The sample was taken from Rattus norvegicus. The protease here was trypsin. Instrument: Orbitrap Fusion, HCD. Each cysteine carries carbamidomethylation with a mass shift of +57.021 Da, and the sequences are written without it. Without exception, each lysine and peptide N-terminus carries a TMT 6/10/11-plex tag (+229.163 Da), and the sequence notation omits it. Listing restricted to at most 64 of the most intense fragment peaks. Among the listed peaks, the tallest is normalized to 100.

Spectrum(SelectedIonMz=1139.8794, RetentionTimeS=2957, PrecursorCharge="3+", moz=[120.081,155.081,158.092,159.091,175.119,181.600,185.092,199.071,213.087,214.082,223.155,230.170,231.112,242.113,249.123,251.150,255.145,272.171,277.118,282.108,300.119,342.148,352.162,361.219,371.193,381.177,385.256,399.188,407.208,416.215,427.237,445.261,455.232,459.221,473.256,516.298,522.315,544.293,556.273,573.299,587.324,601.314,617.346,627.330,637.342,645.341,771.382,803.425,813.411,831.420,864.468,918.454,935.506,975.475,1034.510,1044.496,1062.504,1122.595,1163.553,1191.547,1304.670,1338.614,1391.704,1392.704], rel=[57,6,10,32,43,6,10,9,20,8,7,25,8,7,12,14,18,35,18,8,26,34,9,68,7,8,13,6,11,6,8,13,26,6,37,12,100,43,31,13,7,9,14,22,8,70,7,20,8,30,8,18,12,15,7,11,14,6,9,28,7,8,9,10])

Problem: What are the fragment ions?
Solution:
- 120.081: Imm-F
- 155.081: PG internal
- 158.092: y1-NH3
- 159.091: Imm-W
- 175.119: y1
- 185.092: SP internal
- 213.087: PD internal
- 223.155: HL-CO internal
- 230.170: whole tag
- 242.113: SPG internal
- 249.123: EF-CO internal
- 251.150: HL internal
- 255.145: y2-NH3
- 272.171: y2
- 277.118: EF internal
- 282.108: PDS-H2O internal
- 300.119: PDS internal
- 352.162: VDH internal
- 385.256: y3
- 445.261: a3
- 473.256: b3
- 516.298: a4
- 522.315: y4
- 544.293: b4
- 617.346: a5
- 627.330: b5-H2O
- 637.342: y5
- 645.341: b5
- 803.425: a6
- 813.411: b6-H2O
- 831.420: b6
- 864.468: y7
- 918.454: b7
- 935.506: y8
- 975.475: b8
- 1034.510: a9
- 1044.496: b9-H2O
- 1062.504: b9
- 1163.553: a10
- 1191.547: b10
- 1304.670: y12
- 1338.614: b11
- 1391.704: y13
- 1392.704: y13 isotope

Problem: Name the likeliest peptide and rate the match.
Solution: GGEATWSGSEFEISFPDSPGSQAQVDHLPR
ID confidence: 99%

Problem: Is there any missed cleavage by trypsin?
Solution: Missed sites: 0.

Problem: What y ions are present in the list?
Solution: y1, y2, y3, y4, y5, y7, y8, y12 and y13.

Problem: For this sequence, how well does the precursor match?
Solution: The theoretical m/z is 1139.8777, which gives an error of +1.5 ppm.

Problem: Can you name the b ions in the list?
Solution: b3, b4, b5, b6, b7, b8, b9, b10 and b11.